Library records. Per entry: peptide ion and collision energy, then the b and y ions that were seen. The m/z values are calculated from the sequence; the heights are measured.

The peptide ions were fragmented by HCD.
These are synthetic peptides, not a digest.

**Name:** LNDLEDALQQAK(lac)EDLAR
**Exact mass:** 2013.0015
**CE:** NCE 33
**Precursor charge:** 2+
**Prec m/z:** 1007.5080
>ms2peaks
#1 175.1190 27% = y1
#2 228.1343 18% = b2
#3 246.1561 12% = y2
#4 343.1612 95% = b3
#5 359.2401 32% = y3
#6 456.2453 10% = b4
#7 474.2671 25% = y4
#8 565.7936 2% = y9²⁺
#9 585.2878 6% = b5
#10 603.3097 28% = y5
#11 700.3148 4% = b6
#12 771.3519 10% = b7
#13 803.4258 36% = y6
#14 874.4629 62% = y7
#15 884.4360 5% = b8
#16 1002.5214 68% = y8
#17 1012.4946 3% = b9
#18 1130.5801 100% = y9
#19 1140.5531 4% = b10
#20 1243.6641 79% = y10
#21 1314.7012 49% = y11
#22 1411.7063 2% = b12
#23 1429.7281 69% = y12
#24 1540.7489 6% = b13
#25 1558.7708 48% = y13
#26 1671.8549 8% = y14
#27 1786.8817 9% = y15
END

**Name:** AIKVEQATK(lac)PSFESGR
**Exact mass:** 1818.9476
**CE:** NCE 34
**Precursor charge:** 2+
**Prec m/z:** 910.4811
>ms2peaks
#1 175.1190 42% = y1
#2 185.1284 15% = b2
#3 313.2234 8% = b3
#4 319.1725 15% = y3
#5 412.2918 49% = b4
#6 448.2150 11% = y4
#7 779.3682 100% = y7
#8 818.4205 13% = y14²⁺
#9 979.4843 29% = y8
#10 1080.5320 57% = y9
#11 1151.5691 49% = y10
#12 1279.6277 48% = y11
#13 1408.6703 86% = y12
#14 1507.7388 44% = y13
END

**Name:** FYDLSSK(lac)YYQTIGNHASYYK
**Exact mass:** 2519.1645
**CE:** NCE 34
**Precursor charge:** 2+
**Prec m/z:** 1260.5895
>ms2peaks
#1 147.1128 12% = y1
#2 310.1761 21% = y2
#3 311.1390 23% = b2
#4 426.1660 100% = b3
#5 473.2395 6% = y3
#6 539.2500 8% = b4
#7 560.2715 21% = y4
#8 626.2820 12% = b5
#9 631.3086 15% = y5
#10 768.3675 21% = y6
#11 882.4105 10% = y7
#12 939.4319 39% = y8
#13 1052.5160 8% = y9
#14 1153.5636 21% = y10
#15 1281.6222 6% = y11
#16 1444.6855 18% = y12
#17 1581.7472 7% = b12
#18 1607.7489 13% = y13
END

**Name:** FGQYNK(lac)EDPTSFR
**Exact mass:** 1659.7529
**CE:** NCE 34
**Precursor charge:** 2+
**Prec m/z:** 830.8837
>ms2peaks
#1 175.1190 35% = y1
#2 205.0972 9% = b2
#3 322.1874 5% = y2
#4 333.1557 22% = b3
#5 409.2194 4% = y3
#6 607.3198 100% = y5
#7 664.8095 18% = y10²⁺
#8 722.3468 18% = y6
#9 851.3893 27% = y7
#10 1051.5055 19% = y8
#11 1165.5483 34% = y9
#12 1328.6117 60% = y10
END

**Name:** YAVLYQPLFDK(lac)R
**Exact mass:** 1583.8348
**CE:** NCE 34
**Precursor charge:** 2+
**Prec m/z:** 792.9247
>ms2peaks
#1 175.1190 18% = y1
#2 235.1077 69% = b2
#3 334.1761 42% = b3
#4 375.2350 54% = y2
#5 424.2372 1% = y6²⁺
#6 447.2602 8% = b4
#7 490.2620 7% = y3
#8 637.3304 6% = y4
#9 750.4145 4% = y5
#10 847.4672 100% = y6
#11 975.5258 27% = y7
#12 1138.5891 55% = y8
#13 1251.6732 29% = y9
#14 1350.7416 6% = y10
#15 1421.7787 1% = y11
END

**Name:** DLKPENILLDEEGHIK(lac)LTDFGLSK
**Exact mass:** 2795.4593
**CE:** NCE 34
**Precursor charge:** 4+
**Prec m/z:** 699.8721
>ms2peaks
#1 147.1128 100% = y1
#2 229.1183 32% = b2
#3 234.1448 32% = y2
#4 276.1630 11% = y5²⁺
#5 357.2133 11% = b3
#6 384.2003 15% = y7²⁺
#7 404.2504 15% = y4
#8 551.3188 29% = y5
#9 697.3515 61% = b6
#10 767.3934 21% = y7
#11 810.4356 54% = b7
#12 880.4775 13% = y8
#13 880.9387 29% = y15²⁺
#14 894.4847 24% = y23³⁺
#15 923.5197 10% = b8
#16 937.4807 30% = y16²⁺
#17 994.0228 11% = y17²⁺
#18 1080.5935 31% = y9
#19 1193.6776 14% = y10
END

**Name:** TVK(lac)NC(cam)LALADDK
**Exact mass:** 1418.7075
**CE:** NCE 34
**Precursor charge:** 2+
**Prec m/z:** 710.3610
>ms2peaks
#1 147.1128 23% = y1
#2 201.1234 52% = b2
#3 262.1397 73% = y2
#4 377.1667 54% = y3
#5 401.2395 35% = b3
#6 448.2038 98% = y4
#7 515.2824 6% = b4
#8 561.2878 79% = y5
#9 632.3250 100% = y6
#10 659.8372 4% = y11²⁺
#11 745.4091 51% = y7
#12 859.4342 18% = b7
END

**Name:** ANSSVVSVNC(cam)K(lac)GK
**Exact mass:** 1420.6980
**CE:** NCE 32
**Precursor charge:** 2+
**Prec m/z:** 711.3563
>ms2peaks
#1 147.1128 8% = y1
#2 186.0873 100% = b2
#3 204.1343 23% = y2
#4 273.1194 42% = b3
#5 360.1514 21% = b4
#6 404.2504 34% = y3
#7 459.2198 22% = b5
#8 558.2882 6% = b6
#9 645.3203 2% = b7
#10 744.3887 2% = b8
#11 963.4928 1% = y8
END